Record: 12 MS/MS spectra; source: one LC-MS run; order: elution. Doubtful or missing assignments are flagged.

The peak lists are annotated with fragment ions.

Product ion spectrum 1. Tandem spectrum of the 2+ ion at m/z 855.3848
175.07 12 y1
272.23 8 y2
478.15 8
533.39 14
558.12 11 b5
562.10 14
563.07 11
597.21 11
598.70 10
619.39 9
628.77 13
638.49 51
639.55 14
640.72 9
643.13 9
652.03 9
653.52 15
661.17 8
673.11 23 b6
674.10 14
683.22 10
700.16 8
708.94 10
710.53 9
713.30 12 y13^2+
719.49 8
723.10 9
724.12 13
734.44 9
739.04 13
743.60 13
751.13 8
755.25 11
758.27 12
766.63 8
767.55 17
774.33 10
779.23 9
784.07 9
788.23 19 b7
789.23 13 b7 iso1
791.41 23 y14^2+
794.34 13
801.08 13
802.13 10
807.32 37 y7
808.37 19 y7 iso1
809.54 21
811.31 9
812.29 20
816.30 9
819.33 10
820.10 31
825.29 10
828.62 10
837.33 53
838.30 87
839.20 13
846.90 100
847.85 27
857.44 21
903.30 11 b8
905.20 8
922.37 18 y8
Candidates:
1) [Carbamidomethyl]-ARGSEDDDAQAQHPR	30%

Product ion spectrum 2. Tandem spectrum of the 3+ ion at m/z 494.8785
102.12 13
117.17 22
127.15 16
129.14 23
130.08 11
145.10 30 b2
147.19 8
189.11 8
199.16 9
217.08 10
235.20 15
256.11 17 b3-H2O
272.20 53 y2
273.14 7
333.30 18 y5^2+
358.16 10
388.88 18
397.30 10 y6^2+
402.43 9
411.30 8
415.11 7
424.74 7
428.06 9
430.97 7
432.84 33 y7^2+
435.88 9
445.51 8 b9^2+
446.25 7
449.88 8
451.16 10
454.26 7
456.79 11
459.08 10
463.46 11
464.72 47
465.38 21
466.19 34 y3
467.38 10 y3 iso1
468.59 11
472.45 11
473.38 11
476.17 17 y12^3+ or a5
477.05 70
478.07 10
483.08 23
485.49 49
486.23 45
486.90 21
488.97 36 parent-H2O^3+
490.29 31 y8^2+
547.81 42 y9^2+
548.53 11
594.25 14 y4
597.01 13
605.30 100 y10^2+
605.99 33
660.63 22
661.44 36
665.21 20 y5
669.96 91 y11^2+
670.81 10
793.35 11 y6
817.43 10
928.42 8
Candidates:
1) GSEDDDAQAQH[Carbamidomethyl]PR	90%
Cleavages seen: 10 of 12

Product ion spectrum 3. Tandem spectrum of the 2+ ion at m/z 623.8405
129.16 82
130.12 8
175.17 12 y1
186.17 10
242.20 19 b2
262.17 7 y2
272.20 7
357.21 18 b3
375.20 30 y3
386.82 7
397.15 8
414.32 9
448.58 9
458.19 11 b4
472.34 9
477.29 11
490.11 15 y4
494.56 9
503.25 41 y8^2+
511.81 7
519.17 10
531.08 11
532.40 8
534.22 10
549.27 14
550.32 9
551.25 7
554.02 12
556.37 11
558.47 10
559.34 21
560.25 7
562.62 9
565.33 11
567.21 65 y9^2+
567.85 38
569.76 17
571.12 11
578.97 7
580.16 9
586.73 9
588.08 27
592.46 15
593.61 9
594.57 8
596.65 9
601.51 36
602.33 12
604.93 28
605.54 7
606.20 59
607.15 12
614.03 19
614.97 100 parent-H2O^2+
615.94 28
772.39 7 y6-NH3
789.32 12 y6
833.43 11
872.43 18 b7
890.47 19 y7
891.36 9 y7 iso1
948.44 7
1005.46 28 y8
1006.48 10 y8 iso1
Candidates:
1) IKDTNK[Carbamidomethyl]DISR	75%

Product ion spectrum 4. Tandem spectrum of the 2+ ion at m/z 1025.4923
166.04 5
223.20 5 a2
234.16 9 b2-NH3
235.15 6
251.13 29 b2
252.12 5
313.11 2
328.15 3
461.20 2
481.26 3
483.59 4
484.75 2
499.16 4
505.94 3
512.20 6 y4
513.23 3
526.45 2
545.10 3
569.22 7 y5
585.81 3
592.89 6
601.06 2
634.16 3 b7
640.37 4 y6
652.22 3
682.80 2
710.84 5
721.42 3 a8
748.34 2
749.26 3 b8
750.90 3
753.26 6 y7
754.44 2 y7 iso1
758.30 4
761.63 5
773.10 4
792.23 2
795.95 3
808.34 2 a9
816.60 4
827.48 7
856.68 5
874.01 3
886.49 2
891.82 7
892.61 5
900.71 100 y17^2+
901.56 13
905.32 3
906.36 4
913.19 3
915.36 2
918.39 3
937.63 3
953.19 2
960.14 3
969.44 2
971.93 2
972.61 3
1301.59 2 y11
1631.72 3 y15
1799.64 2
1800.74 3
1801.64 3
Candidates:
1) LHPASGADSKDW[Dioxidation]LAGPHMK	85%
Cleavages seen: 8 of 18

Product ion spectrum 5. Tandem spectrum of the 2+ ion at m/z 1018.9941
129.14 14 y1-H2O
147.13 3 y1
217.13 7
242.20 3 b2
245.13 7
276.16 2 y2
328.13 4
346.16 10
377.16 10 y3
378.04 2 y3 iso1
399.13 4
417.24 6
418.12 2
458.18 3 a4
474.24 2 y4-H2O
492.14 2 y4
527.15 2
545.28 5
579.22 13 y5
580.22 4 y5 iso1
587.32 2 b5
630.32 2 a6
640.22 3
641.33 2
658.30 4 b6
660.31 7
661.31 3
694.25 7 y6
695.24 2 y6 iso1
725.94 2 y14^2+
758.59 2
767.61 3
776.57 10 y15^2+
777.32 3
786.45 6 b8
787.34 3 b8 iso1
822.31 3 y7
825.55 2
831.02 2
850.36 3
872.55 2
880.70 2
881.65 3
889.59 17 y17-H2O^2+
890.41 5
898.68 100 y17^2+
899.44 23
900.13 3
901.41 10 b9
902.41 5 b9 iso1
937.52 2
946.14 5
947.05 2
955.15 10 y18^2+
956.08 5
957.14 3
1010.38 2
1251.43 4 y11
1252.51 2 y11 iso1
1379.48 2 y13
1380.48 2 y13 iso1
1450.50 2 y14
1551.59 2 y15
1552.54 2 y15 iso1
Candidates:
1) KLPFTAGAN[Deamidated]GEQKDSDTEK	90%
2) KLPFTAGANGEQ[Deamidated]KDSDTEK	10%
The fragments leave the site open.
Cleavages seen: 14 of 18

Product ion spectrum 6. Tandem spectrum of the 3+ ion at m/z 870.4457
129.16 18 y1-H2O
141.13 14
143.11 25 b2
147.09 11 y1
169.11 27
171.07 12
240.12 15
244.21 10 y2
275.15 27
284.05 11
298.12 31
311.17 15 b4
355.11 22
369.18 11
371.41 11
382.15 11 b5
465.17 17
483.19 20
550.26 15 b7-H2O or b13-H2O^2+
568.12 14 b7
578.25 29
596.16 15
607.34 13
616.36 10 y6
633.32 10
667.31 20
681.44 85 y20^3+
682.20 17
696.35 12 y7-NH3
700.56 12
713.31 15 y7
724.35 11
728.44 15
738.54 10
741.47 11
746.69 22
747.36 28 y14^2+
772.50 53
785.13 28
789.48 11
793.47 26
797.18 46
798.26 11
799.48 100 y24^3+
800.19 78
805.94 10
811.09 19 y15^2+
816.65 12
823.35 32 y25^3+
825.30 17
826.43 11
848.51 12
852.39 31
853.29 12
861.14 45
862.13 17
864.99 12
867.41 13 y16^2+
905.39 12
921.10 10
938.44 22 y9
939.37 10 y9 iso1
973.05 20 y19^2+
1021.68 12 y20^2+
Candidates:
1) AAAPAEGPPGGIQPEAAE[Carbamidomethyl]PKPTAEAPK	30%
2) AAAPAEGPPGGIQPE[Carbamidomethyl]AAEPKPTAEAPK	25%
3) AAAPAEGPPGGIQPEAAEPK[Carbamidomethyl]PTAEAPK	15%
The fragments leave the site open.

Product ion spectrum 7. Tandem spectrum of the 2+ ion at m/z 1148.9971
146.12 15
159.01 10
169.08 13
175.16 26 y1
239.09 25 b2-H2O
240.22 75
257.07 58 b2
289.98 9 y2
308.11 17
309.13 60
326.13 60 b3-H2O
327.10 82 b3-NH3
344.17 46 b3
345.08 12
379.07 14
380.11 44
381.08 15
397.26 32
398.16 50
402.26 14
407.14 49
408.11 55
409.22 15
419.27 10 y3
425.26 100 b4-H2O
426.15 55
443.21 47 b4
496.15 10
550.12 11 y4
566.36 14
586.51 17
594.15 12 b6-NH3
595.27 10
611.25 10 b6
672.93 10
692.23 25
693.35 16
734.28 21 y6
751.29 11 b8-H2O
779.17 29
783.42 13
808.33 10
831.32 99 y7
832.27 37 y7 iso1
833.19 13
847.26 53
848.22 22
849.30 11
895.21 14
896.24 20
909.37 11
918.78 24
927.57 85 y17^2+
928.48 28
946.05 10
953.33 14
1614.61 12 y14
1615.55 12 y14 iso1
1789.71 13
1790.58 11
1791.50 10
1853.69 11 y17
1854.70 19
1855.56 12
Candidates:
1) QQSVPAASSYDSPM[Oxidation]PPSMEDR via the M+1 peak	98%
Cleavages seen: 11 of 20

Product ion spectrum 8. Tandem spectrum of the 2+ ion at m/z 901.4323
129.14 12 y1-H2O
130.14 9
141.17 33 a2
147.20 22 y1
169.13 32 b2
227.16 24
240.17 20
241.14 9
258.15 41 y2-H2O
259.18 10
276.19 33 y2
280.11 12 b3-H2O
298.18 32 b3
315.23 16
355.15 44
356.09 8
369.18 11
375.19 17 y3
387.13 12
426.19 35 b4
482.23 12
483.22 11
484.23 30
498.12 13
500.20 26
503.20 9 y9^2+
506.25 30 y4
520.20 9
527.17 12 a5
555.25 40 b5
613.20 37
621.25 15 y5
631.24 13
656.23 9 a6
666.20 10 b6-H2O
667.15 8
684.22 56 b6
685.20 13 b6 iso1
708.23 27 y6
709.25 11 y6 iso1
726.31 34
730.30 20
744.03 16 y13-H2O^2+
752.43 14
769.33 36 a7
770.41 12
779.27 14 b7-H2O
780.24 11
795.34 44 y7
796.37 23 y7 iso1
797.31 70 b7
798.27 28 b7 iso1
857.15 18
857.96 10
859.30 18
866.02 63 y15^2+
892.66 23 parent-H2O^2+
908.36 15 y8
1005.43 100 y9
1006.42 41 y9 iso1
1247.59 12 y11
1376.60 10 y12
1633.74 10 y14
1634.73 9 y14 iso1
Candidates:
1) APQ[Deamidated]QEELPLSSDMVEK	98%
Cleavages seen: 15 of 15

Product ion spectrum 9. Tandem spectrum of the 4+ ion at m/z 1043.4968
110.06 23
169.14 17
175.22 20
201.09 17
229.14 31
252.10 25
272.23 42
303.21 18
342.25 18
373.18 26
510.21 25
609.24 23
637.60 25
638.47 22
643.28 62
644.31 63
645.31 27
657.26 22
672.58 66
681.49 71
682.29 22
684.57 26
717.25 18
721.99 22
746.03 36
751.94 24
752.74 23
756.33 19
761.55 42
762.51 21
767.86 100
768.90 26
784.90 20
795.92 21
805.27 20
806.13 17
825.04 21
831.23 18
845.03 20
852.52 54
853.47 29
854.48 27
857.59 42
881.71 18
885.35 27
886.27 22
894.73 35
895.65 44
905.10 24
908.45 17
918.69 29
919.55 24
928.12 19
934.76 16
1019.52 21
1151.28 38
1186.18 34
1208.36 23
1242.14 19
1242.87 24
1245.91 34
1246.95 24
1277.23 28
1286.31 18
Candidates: no peptide assigned

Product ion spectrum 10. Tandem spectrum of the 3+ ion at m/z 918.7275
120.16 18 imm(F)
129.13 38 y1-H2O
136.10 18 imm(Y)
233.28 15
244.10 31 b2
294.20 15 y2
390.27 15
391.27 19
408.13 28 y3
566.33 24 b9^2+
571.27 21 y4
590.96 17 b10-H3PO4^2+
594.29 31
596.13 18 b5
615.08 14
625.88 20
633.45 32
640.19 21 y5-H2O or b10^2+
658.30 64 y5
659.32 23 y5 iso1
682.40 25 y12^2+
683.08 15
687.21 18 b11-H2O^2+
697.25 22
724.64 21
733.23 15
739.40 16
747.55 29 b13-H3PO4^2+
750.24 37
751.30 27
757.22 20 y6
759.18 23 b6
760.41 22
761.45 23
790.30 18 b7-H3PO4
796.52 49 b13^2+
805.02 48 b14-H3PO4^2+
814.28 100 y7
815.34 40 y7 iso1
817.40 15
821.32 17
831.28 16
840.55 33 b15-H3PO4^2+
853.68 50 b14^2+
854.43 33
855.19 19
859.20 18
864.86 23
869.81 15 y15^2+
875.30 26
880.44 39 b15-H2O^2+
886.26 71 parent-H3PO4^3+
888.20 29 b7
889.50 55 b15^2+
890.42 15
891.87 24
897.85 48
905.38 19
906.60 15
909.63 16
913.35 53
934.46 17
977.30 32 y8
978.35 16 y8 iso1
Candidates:
1) KDS[Phospho]GQYEKDFLEADAYGVSYNM[Oxidation]K	95%
Cleavages seen: 16 of 22

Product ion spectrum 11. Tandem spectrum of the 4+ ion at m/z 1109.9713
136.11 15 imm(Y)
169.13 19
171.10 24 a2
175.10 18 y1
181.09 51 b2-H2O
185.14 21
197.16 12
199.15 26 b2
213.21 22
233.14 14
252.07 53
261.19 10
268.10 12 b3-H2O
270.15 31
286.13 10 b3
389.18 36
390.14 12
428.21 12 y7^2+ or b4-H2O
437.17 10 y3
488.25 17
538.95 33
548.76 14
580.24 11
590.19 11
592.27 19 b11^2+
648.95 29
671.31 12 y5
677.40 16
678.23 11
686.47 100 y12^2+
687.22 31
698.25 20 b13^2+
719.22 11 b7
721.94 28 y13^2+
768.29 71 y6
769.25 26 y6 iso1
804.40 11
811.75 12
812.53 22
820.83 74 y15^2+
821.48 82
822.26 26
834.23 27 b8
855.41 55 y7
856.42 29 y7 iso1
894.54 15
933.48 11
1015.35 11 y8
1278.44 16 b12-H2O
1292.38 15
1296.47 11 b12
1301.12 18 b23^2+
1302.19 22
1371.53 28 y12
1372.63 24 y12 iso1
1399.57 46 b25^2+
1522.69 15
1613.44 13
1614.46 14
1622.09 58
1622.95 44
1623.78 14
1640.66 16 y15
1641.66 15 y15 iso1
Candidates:
1) TPSC[Carbamidomethyl]SADDYADLVFDC[Carbamidomethyl]ADSQH[Carbamidomethyl]STPVPTAPTSAC[Carbamidomethyl]SPSFFDR	25%

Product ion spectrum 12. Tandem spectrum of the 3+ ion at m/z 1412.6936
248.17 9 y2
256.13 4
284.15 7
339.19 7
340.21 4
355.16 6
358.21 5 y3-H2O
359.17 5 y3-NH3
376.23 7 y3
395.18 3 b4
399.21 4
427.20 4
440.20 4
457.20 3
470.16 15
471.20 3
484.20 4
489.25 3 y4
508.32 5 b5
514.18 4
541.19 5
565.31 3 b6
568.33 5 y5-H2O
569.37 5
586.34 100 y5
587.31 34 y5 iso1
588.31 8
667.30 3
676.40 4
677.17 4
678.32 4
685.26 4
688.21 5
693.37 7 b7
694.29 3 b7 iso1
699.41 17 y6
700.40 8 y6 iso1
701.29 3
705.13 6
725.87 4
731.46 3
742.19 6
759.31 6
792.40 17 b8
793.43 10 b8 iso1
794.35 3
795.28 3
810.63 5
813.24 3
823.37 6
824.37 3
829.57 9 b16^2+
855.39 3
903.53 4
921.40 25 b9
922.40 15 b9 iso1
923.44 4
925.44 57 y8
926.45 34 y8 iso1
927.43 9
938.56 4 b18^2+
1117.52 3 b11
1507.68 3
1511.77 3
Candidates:
1) GLSHLGQVEPVPWADAFAGPEDDLDLGPFS[Phospho]LPELPLQTK	85%
Cleavages seen: 15 of 38

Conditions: Protein digestion was performed with trypsin. Fragmentation: HCD. The fragment scans are low resolution (about ±0.5 m/z).